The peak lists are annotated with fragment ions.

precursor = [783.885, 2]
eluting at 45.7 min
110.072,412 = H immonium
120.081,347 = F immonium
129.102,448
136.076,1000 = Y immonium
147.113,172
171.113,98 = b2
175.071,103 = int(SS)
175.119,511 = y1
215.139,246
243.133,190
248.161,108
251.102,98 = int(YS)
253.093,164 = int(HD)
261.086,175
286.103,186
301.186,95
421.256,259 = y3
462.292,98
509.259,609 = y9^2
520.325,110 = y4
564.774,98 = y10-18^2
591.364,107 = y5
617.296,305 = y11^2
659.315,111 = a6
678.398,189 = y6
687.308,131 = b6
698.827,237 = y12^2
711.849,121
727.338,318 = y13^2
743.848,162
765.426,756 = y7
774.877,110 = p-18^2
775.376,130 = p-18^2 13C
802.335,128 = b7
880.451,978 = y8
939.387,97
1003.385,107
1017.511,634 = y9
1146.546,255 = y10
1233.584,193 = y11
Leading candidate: LGYSEHDSSAVFVR (almost certain, 99%)
Formula: C69H103N19O23
Theoretical neutral mass: 1565.7474 Da
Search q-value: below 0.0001
Precursor neutral mass: 1565.755 Da
Residues whose order the peaks leave open: F12-V13

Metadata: Sample origin: Drosophila melanogaster. Enzyme: trypsin. Instrument: Q Exactive; fragmentation: HCD.